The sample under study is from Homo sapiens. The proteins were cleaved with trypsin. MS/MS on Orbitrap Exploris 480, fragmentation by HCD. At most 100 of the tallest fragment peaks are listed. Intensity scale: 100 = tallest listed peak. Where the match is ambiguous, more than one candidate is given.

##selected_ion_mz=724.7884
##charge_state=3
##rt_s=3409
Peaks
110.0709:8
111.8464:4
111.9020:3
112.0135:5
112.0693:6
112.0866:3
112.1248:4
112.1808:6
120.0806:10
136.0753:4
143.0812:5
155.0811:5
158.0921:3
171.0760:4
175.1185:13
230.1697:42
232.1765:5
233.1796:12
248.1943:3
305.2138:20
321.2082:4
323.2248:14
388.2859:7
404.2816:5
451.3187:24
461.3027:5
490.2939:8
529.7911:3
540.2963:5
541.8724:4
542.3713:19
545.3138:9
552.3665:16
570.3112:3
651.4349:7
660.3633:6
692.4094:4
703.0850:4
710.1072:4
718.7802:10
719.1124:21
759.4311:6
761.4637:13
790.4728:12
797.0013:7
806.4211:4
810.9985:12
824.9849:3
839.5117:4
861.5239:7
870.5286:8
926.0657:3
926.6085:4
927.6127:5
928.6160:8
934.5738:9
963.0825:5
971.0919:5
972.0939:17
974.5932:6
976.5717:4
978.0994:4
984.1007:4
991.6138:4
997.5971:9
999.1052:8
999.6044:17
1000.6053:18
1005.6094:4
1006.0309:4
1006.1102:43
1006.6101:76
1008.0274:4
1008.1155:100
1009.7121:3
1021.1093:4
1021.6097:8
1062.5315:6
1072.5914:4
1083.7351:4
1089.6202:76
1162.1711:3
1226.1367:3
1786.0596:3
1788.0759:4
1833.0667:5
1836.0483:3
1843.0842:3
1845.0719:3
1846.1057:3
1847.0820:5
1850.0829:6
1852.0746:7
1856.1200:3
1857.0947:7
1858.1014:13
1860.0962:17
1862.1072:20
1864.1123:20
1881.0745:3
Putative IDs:
#1 (+304.21)-VRTELADK(+304.21)VTK(+304.21) - 99%
Mods: a TMTpro tag on the N-terminus, a TMTpro tag on K8 and a TMTpro tag on K11 | Formula: C78[13C]21H173N19[15N]6O27 | Calculated monoisotopic mass: 2171.3459 Da | Share of listed intensity explained: 26% | Protein match: Myosin-9 (MYH9, P35579)
Assignments: b7 (1089.62); y1 (451.32); precursor-NH3+++ (719.11); whole tag (305.21); y4++ (542.37); y2 (552.37); b8++ (761.46); b9++ (811.00); b4 (790.47); precursor-H2O+++ (718.78); b7++ (545.31); y3 (651.43); b10++ (861.52); b6 (974.59); b1 (404.28); y4 (1083.74); b7-NH3 (1072.59); Imm-R-NH3 (112.09)